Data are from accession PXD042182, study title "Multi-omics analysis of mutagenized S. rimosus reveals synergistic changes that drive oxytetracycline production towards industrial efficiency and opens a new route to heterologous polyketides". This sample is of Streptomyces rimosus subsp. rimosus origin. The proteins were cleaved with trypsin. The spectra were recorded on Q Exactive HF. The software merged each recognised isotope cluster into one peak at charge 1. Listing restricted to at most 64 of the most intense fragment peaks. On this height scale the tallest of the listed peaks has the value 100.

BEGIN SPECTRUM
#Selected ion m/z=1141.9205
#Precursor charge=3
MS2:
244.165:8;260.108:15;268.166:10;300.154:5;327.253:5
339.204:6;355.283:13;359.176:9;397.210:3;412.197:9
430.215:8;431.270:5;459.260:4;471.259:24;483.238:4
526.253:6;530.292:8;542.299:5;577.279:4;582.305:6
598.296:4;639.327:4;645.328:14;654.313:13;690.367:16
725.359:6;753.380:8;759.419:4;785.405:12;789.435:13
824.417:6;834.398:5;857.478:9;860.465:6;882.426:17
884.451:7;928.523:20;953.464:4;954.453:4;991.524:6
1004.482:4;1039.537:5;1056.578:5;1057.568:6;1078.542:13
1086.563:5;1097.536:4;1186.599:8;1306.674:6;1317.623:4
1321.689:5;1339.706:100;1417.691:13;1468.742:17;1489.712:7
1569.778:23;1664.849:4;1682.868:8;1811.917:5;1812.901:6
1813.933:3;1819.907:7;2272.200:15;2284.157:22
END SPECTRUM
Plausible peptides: {"MQVAFLVAPEGIEQVELTEPWQAVIDAGGTPK": "99%"}
Mods: none; Explained intensity: 61%; Backbone bonds with an ion: 20 of 31; Source protein: Cysteine protease YraA (yraA1, A0ABY3YVX8); Residues: 1-32; Organism: Streptomyces rimosus; Observed mass: 3422.740 Da; Order not fixed by the main ion series: M1-Q2, P9-E10, G11-V15, P20-W21, V24-I25, G28-T30, P31-K32
Peaks accounted for: 244.165 y2 | 459.260 y5 | 530.292 y6 | 645.328 y7 | 857.478 y9 | 928.523 y10 | 1056.578 y11 | 1339.706 y13 | 1468.742 y14 | 1569.778 y15 | 785.405 y15 2+ | 1682.868 y16 | 1811.917 y17 | 260.108 b2 | 359.176 b3 | 430.215 b4 | 577.279 b5 | 690.367 b6 | 789.435 b7 | 860.465 b8 | 1086.563 b10 | 1039.537 y11-NH3 | 1321.689 y13-H2O | 1664.849 y16-H2O | 412.197 b4-H2O | 268.166 int. VAP | 300.154 int. EGI | 397.210 int. VAPE | 431.270 int. VAFL | 483.238 int. PWQA | 526.253 int. PEGIE | 582.305 int. PWQAV | 654.313 int. PEGIEQ